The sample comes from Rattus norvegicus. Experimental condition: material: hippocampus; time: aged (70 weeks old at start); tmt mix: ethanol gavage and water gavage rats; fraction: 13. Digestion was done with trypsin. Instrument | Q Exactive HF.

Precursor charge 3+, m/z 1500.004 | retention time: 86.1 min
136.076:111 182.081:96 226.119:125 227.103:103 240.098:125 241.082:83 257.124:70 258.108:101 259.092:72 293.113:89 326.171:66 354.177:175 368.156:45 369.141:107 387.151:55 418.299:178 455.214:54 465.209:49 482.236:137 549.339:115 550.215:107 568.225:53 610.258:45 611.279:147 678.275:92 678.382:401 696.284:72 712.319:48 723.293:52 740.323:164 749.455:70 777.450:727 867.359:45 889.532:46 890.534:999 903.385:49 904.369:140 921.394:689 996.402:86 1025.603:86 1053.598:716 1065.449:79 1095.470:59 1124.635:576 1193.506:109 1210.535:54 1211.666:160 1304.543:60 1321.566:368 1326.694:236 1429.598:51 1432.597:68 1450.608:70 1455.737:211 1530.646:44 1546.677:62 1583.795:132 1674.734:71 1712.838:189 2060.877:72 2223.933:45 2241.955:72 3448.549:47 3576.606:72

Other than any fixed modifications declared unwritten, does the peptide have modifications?
Yes, it bears a TMTpro tag on the N-terminus.

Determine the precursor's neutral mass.
M = (m/z − 1.00728) × 3 = 4496.990 Da.

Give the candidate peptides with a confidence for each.
(tmtpro)-LMEVLYASDEQEGQTEEPEVEEQTHDQQPQQQEEY
Certainty: 0.99

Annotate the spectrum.
- 182.081: y1 +Y
- 568.225: y4 +QEE
- 696.284: y5 +Q
- 921.394: y7 +PQ
- 1429.598: y11
- 1530.646: y12 +T
- 2241.955: y18
- 418.299: b1 +(tmtpro)-L
- 549.339: b2 +M
- 678.382: b3 +E
- 777.450: b4 +V
- 890.534: b5 +L
- 1053.598: b6 +Y
- 1124.635: b7 +A
- 1211.666: b8 +S
- 1326.694: b9 +D
- 1455.737: b10 +E
- 1583.795: b11 +Q
- 1712.838: b12 +E
- 293.113: y2-18
- 550.215: y4-18
- 678.275: y5-18
- 903.385: y7-18
- 904.369: y7-17
- 2223.933: y18-18
- 749.455: a4
- 1025.603: a6
- 226.119: int QP
- 227.103: int EP
- 240.098: int EQ-18
- 241.082: int EE-18
- 257.124: int QQ
- 258.108: int EQ
- 259.092: int EE
- 326.171: int PEV
- 354.177: int QQP
- 369.141: int EQE-18
- 387.151: int EQE
- 455.214: int EPEV
- 482.236: int QQPQ
- 611.279: int PQQQE
- 712.319: int PEVEEQ
- 740.323: int PQQQEE
- 136.076: Y immonium

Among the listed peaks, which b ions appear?
b1, b2, b3, b4, b5, b6, b7, b8, b9, b10, b11 and b12.